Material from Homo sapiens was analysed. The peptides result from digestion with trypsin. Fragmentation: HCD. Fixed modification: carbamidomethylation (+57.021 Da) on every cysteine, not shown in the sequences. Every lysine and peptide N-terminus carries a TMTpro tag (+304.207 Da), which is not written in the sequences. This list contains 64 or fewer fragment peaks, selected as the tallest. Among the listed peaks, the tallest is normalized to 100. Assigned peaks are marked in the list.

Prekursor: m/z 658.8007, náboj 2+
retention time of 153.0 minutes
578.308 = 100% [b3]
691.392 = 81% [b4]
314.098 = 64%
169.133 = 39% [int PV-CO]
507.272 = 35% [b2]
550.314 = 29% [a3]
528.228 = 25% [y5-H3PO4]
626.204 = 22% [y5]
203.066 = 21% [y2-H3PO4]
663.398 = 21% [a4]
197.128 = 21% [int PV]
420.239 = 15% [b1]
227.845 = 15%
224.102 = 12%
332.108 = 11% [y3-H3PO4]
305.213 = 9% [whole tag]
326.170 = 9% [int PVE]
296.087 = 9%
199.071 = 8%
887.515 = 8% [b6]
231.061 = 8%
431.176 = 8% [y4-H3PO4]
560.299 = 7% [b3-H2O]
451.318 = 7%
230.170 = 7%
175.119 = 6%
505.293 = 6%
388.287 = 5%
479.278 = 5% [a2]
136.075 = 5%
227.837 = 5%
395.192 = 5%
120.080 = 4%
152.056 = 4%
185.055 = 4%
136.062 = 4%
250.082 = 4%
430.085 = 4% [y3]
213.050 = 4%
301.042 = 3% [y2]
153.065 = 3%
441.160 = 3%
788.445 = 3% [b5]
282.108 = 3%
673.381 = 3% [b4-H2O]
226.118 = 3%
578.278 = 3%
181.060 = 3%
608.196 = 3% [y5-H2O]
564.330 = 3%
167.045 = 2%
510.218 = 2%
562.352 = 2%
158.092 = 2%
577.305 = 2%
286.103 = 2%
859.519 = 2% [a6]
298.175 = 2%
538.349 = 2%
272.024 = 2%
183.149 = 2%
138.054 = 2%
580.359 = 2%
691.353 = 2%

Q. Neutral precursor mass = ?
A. The m/z less the proton mass (1.00728), all multiplied by 2, is 1315.587 Da.

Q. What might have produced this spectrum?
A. DSAIPVES[Phospho]D
How sure: 99%

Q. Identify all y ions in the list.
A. y2, y3 and y5.

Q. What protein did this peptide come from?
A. 60S ribosomal export protein NMD3 (NMD3, Q96D46), residues 461 to 469.

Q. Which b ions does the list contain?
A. b1, b2, b3, b4, b5 and b6.